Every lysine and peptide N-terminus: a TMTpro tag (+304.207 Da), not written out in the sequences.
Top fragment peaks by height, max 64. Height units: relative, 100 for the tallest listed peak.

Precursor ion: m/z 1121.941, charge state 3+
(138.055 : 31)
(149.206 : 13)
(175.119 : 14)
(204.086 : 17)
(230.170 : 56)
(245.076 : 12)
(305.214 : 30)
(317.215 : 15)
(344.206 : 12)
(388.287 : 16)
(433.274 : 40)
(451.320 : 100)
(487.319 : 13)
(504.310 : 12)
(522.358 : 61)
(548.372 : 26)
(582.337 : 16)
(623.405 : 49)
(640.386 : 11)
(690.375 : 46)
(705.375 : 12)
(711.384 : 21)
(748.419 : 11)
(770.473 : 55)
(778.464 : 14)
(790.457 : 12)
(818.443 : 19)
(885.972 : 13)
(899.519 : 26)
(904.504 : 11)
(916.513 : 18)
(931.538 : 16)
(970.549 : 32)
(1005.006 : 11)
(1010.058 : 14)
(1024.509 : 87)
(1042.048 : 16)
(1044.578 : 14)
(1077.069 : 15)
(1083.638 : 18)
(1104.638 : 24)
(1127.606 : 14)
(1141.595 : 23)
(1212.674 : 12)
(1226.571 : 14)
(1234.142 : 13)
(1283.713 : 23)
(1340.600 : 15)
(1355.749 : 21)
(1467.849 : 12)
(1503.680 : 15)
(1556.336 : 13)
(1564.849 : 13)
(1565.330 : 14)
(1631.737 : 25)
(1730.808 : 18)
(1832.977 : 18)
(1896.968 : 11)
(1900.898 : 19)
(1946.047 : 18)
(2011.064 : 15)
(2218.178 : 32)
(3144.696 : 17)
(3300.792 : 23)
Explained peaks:
- 451.320: y1
- 522.358: y2
- 770.473: y4
- 623.405: y3
- 690.375: b4
- 433.274: b1
- 970.549: y6
- 305.214: cleaved tag
- 899.519: y5
- 1283.713: y9
- 1946.047: b12-CH4SO
- 1832.977: b11-CH4SO
- 1083.638: y7
- 1212.674: y8
- 504.310: b2
- 1467.849: y11
- 1896.968: b11
Proposed sequence: QAADQM[+15.9949]KNQEQLAAELAEFTAK
Probability: 99%
Elemental formula: C127[13C]21H242N32[15N]6O47S | Explained intensity: 39% | Protein: Radixin (Rdx, P26043) | Species: Mus musculus | Order not shown by the fragments: A3-D4, Q5-Q11, L12-A13

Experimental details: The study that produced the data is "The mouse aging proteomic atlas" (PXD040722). Taxon: Mus musculus. Sample details: strain: C57BL/6J; genotype: wild type; mixed in run: ages 6, 15, 24 and 30 months. Digest: trypsin. Spectra from Orbitrap Fusion Lumos.